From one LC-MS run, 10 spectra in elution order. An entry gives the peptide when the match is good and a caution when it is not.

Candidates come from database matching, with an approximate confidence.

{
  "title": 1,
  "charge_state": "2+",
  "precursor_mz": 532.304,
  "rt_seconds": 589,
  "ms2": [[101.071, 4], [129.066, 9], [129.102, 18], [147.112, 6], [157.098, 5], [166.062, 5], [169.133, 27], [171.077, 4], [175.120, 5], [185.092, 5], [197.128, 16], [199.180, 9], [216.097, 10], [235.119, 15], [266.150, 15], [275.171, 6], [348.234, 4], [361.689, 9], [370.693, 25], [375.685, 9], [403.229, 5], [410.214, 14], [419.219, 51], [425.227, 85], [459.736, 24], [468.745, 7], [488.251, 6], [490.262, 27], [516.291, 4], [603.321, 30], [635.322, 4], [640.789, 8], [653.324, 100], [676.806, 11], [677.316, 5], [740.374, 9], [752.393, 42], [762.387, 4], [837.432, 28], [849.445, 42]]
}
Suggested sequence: LLPHSGNAVR
Assignment confidence: firm
Runners-up: none close
Labelled peaks:
  175.120 y1
  199.180 a2
  361.689 y7-H2O++
  370.693 y7++
  410.214 y8-H2O++
  419.219 y8++
  516.291 y5
  603.321 y6
  740.374 y7
  837.432 y8

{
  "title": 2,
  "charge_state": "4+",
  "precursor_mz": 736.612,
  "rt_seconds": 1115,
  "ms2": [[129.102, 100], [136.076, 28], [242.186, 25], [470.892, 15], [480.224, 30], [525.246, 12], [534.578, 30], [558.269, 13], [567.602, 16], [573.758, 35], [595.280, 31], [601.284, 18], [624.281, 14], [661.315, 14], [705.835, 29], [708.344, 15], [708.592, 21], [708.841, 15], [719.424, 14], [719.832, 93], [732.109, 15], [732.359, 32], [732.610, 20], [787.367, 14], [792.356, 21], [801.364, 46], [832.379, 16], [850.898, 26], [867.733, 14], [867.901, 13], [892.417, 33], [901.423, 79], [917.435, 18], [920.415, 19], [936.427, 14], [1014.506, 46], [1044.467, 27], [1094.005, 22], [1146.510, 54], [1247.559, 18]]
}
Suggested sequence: LKTSLDVVSEHAAEEESARQEDSERK
Assignment confidence: good
Runners-up: none close
Labelled peaks:
  129.102 y1-H2O
  242.186 b2
  708.344 y25++++
  708.592 y25++++ M+1
  708.841 y25++++ M+2
  732.109 prec-H2O++++
  732.359 prec-NH3++++
  732.610 prec-NH3++++ M+1
  832.379 y14++
  867.733 y23+++
  867.901 y15++
  901.423 y24+++
  936.427 y16++
  1044.467 y18++
  1094.005 y19++
Probably mixed in: GVNRHESHPETGHYVTPEQMEEEVR, charge 4, m/z 737.59; its peaks: y5 661.315, y6 792.356, b8 917.435, y7 920.415, y9 1146.510, y10 1247.559

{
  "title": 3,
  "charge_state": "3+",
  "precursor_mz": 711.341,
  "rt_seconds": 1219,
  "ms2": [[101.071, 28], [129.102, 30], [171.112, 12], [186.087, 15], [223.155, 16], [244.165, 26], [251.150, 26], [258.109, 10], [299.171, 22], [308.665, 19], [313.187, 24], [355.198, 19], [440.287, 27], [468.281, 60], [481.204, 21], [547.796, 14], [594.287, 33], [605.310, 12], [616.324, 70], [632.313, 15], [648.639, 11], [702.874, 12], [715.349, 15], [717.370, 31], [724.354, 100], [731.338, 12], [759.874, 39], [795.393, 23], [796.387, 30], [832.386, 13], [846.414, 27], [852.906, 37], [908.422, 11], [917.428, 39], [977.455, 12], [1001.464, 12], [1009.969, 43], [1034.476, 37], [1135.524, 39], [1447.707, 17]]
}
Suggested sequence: IGQEDAAPSKTGMETPACGLR
Assignment confidence: firm
Runners-up: none close
Labelled peaks:
  101.071 Imm-Q
  171.112 b2
  186.087 internal GQ
  258.109 internal QE
  299.171 b3
  308.665 y6++
  313.187 internal PSK
  616.324 y6
  632.313 y12++
  715.349 y14-H2O++
  717.370 y7
  724.354 y14++
  759.874 y15++
  795.393 y16++
  846.414 y8
  852.906 y17++
  908.422 y18-H2O++
  917.428 y18++
  977.455 y9
  1009.969 y20++
  1034.476 y10
  1135.524 y11
  1447.707 y14

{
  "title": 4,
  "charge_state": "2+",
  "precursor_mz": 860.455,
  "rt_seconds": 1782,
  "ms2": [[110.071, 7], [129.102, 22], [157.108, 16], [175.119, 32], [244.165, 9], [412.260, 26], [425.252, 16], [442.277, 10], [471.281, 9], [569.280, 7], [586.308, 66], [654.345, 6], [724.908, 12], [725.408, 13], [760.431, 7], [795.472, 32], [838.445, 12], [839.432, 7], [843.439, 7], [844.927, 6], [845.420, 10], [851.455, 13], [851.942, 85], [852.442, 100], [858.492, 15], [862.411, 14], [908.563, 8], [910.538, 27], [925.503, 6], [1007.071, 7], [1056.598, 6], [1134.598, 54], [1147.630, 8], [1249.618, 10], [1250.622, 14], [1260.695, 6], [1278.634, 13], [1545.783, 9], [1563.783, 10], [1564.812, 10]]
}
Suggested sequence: RWKDFEAMTLPVAR
Assignment confidence: good
Runners-up: none close
Labelled peaks:
  157.108 y1-H2O
  175.119 y1
  425.252 y4-NH3
  442.277 y4
  471.281 b3
  569.280 b4-NH3
  586.308 b4
  851.455 prec-H2O++
  851.942 prec-NH3++
  852.442 prec-NH3++ M+1
  858.492 y8
  862.411 b6
  1134.598 y10
  1249.618 y11
  1250.622 y11 M+1
  1278.634 b10
  1545.783 b13
  1563.783 y13

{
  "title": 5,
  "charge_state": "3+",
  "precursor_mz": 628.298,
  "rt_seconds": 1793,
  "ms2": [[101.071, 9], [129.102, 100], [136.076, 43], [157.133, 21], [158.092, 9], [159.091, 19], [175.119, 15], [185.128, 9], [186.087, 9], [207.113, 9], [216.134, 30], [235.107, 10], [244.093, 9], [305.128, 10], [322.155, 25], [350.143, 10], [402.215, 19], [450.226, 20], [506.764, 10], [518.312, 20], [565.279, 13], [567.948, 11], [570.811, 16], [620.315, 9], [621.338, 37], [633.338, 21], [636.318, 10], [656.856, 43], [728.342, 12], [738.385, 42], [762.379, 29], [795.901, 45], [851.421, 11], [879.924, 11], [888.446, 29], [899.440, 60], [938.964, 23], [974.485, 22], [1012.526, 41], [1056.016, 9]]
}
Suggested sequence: ALNECNGDMDAAVKYLR
Assignment confidence: tentative
Runners-up: none close
Labelled peaks:
  136.076 Imm-Y
  157.133 a2
  158.092 y1-NH3
  175.119 y1
  185.128 b2
  728.342 y13++
Probably mixed in: SKWYATGQDYATKLHEDLVMR, charge 4, m/z 628.81; its peaks: b2 216.134, b3 402.215, y4 518.312, b4 565.279, y5 633.338, b5 636.318, y6 762.379, y7 899.440, y8 1012.526

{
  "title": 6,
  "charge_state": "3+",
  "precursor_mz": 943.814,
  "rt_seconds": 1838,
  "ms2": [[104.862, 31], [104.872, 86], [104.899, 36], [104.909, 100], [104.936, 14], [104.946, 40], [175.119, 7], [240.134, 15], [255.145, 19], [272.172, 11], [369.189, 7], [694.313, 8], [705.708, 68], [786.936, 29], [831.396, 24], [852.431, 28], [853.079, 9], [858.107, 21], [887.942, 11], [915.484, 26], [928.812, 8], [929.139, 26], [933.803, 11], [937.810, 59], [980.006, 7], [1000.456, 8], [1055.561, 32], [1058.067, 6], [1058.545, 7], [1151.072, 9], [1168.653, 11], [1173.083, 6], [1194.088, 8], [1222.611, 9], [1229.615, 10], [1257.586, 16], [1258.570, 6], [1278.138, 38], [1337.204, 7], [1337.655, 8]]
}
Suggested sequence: ASVPASSDREGAEFTRLPVSWTVNPR
Assignment confidence: good
Runners-up: none close
Labelled peaks:
  175.119 y1
  240.134 b3-H2O
  255.145 y2-NH3
  272.172 y2
  369.189 y3-NH3
  694.313 b14-NH3++
  786.936 y13++
  831.396 b16++
  858.107 y23+++
  887.942 b17++
  915.484 y16++
  937.810 prec-H2O+++
  980.006 y17++
  1055.561 y9
  1058.067 y18++
  1168.653 y10
  1173.083 b22++
  1194.088 y21-NH3++
  1222.611 b23++
  1229.615 y22-NH3++
  1278.138 y23-NH3++

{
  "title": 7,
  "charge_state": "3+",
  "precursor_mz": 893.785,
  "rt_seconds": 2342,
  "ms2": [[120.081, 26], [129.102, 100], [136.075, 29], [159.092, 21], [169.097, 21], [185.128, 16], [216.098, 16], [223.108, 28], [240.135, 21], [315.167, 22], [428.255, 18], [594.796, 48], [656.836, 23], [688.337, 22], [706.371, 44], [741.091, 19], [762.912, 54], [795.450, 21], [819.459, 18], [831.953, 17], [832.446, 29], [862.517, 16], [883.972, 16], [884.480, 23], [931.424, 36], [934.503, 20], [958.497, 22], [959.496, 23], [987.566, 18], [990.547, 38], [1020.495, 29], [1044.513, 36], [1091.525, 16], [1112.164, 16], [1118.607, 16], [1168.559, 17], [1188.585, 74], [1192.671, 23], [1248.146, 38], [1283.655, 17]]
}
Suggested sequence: NTVIIMTSNIGSQYILNEANAEQR
Assignment confidence: good
Runners-up: none close
Labelled peaks:
  136.075 Imm-Y
  216.098 b2
  315.167 b3
  428.255 b4
  688.337 y6
  931.424 y8
  1044.513 y9

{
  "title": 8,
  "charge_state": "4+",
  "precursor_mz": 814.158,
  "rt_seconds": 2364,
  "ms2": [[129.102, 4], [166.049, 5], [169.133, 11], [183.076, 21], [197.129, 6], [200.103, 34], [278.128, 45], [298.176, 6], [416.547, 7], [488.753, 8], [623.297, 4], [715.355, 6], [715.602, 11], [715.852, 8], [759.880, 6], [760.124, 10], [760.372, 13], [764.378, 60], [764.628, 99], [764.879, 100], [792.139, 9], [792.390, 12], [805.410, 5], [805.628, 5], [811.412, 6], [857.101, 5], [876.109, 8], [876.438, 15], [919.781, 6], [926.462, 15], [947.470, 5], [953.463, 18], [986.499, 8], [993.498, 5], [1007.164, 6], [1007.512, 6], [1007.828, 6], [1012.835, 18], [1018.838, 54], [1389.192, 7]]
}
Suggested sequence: AQPVTMGHHLLAYVEMLDRDADRLKDCR
Assignment confidence: good
Runners-up: none close
Labelled peaks:
  183.076 b2-NH3
  200.103 b2
  278.128 y2
  298.176 internal PVT
  416.547 y10+++
  488.753 y8++
  623.297 internal PVTMGH
  764.378 y26++++
  764.628 y26++++ M+1
  764.879 y26++++ M+2
  811.412 y20+++
  857.101 y21+++
  876.109 y22+++
  876.438 y22+++ M+1
  919.781 y23+++
  953.463 y24+++
  986.499 y25+++
  1018.838 y26+++

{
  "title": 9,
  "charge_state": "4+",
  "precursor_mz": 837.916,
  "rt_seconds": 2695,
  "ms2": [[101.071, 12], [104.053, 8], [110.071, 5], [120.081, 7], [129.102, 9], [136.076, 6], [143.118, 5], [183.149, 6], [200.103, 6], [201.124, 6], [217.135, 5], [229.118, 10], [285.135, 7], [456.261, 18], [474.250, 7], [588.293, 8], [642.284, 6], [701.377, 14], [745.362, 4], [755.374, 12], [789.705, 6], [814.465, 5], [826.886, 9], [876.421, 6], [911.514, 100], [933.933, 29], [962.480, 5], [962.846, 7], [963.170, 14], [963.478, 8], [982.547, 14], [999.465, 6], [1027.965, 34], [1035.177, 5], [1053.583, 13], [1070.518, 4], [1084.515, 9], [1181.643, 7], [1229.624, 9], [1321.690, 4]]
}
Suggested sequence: HFLEDIKDGVYDGYVDMGIQAAPILNPAMR
Assignment confidence: firm
Runners-up: none close
Labelled peaks:
  101.071 Imm-Q
  104.053 Imm-M
  110.071 Imm-H
  120.081 Imm-F
  136.076 Imm-Y
  200.103 internal QA
  229.118 y4-NH3++
  285.135 b2
  456.261 y8++
  474.250 y4
  588.293 y5
  642.284 b5
  701.377 y6
  755.374 b6
  789.705 b21+++
  814.465 y7
  826.886 b14++
  876.421 b15++
  911.514 y8
  933.933 b16++
  982.547 y9
  1027.965 b18++
  1053.583 y10
  1084.515 b19++
  1181.643 y11

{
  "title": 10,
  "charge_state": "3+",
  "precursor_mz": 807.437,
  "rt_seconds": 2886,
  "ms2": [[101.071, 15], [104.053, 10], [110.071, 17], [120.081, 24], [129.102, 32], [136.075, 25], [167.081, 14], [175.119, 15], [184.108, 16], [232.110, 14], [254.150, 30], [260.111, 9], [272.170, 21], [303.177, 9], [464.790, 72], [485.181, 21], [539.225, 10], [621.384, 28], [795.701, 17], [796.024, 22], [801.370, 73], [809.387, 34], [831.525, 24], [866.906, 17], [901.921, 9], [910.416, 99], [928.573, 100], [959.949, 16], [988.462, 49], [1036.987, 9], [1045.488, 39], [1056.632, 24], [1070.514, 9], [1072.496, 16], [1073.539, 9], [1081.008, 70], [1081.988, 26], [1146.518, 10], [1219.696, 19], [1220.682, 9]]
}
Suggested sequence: ASIVQEELMSLYGAPPIPLVHR
Assignment confidence: good
Runners-up: none close
Labelled peaks:
  101.071 Imm-Q
  104.053 Imm-M
  110.071 Imm-H
  136.075 Imm-Y
  175.119 y1
  254.150 b3-H2O
  464.790 y8++
  621.384 y5
  831.525 y7
  928.573 y8
  1056.632 y10
  1070.514 b10-H2O
  1219.696 y11

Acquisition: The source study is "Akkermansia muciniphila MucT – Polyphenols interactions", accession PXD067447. The sample was taken from Akkermansia muciniphila ATCC BAA-835. Sample details: strain: MucT (ATCC BAA-835); material: cells; medium: basal medium; treatment: vehicle control; time: 21 h. The protein sample was treated with trypsin for digestion. Fragmentation by HCD; spectra measured on Orbitrap Exploris 480.